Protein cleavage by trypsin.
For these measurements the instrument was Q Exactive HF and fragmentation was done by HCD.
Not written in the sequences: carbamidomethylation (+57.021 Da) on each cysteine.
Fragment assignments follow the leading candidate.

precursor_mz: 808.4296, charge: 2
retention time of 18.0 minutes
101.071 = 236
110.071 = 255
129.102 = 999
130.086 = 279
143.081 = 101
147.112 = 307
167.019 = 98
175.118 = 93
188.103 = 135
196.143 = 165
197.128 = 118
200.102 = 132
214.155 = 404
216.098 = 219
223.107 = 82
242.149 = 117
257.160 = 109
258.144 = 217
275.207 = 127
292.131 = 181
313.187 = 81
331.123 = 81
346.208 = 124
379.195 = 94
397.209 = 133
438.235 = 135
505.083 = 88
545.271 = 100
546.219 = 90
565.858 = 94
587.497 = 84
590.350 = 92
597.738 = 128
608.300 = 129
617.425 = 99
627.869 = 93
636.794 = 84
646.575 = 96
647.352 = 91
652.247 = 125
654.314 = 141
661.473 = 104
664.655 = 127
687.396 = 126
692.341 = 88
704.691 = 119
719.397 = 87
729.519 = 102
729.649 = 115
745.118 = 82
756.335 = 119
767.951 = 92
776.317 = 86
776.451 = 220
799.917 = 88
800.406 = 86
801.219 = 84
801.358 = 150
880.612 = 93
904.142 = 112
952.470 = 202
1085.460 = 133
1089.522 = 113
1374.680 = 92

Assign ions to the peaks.
101.07 → a1
110.07 → imm H
129.10 → y1-H2O
130.09 → y1-NH3
147.11 → y1
214.16 → a2
242.15 → b2
275.21 → y2
313.19 → b3
397.21 → b4-NH3
438.24 → y3
545.27 → y9++
647.35 → b6-NH3
654.31 → y5
799.92 → p-NH3++
952.47 → y8
1089.52 → y9
1374.68 → y12

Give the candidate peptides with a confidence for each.
QIATLHAQVTDM[Dioxidation]KK (good)